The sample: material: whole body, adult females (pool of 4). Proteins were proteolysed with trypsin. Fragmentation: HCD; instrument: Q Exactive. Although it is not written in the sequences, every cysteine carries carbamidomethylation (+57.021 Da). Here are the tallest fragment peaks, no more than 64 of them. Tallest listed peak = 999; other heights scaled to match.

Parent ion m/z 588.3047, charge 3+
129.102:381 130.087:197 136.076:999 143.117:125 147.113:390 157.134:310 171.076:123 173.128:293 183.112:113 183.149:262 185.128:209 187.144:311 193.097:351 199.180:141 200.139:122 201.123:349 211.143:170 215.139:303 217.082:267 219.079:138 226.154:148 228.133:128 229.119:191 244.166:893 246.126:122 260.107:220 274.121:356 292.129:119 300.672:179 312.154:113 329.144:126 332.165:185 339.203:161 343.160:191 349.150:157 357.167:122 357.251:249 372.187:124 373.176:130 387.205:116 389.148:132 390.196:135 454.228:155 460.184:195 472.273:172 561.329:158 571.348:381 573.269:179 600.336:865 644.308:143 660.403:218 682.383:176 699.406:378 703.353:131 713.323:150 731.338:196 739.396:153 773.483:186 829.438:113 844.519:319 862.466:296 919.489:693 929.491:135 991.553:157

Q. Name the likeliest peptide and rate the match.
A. MQEALASIGYQVDLPK, probability 0.99

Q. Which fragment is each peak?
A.
- 129.102: y1-H2O
- 130.087: y1-NH3
- 136.076: immonium Y
- 147.113: y1
- 226.154: y2-H2O
- 244.166: y2
- 260.107: b2
- 329.144: internal-QEA
- 343.160: internal-QVD
- 349.150: internal-GYQ
- 357.251: y3
- 389.148: b3
- 460.184: b4
- 472.273: y4
- 571.348: y5
- 573.269: b5
- 644.308: b6
- 682.383: y6-NH3
- 699.406: y6
- 713.323: b7-H2O
- 731.338: b7
- 862.466: y7
- 919.489: y8
Another precursor seems to contribute: LCISEVETDLPLQDK (3+), giving b2 274.121, b3 387.205, y3 390.196, y5 600.336, y8 929.491